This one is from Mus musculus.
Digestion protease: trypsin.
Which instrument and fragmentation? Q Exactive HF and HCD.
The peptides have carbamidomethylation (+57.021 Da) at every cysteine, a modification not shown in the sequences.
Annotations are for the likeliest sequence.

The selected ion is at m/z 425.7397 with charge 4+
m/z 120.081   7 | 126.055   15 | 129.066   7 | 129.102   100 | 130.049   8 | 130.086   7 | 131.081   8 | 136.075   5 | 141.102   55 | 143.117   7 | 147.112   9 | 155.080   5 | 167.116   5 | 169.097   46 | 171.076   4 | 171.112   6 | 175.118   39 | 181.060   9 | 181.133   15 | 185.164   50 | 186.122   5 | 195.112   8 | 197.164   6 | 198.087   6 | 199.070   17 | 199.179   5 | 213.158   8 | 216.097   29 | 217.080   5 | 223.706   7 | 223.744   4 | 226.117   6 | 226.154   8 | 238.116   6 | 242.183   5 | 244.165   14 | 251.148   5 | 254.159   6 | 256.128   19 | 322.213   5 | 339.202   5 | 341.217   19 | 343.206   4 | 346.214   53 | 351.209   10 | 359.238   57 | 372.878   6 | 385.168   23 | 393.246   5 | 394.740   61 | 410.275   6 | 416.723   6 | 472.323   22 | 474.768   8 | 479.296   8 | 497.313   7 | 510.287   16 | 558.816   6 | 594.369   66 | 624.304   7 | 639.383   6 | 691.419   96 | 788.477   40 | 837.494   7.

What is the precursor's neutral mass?
The neutral mass is 1698.930 Da, from (m/z − 1.00728) × 4.

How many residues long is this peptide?
16 residues long.

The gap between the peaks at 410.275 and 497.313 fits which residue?
The gap equals 87.038 and corresponds to serine (S), which has a residue mass of 87.032.

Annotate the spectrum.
{"147.11": "y1", "244.17": "y2", "341.22": "y3", "171.11": "y3 2+", "594.37": "y5", "691.42": "y6", "346.21": "y6 2+", "788.48": "y7", "394.74": "y7 2+", "242.18": "b2", "410.28": "b4", "497.31": "b5", "129.10": "y1-H2O", "130.09": "y1-NH3", "226.15": "y2-H2O", "322.21": "b3-NH3", "393.25": "b4-NH3", "479.30": "b5-H2O", "238.12": "internal PAS-H2O", "256.13": "internal PAS", "385.17": "internal PASE"}

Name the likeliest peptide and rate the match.
1. KLPASESQAPPPRPPK (0.99)

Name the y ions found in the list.
y1, y2, y3, y5, y6 and y7.

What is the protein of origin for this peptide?
Protein THEMIS2 (Themis2, Q91YX0), residues 542 to 557.

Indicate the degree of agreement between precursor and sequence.
The calculated value is m/z 425.7427, and the resulting error is -7.1 ppm.

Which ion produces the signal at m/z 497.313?
The peak at m/z 497.313 comes from b5, that is, the first 5 residues (KLPAS), charge 1+.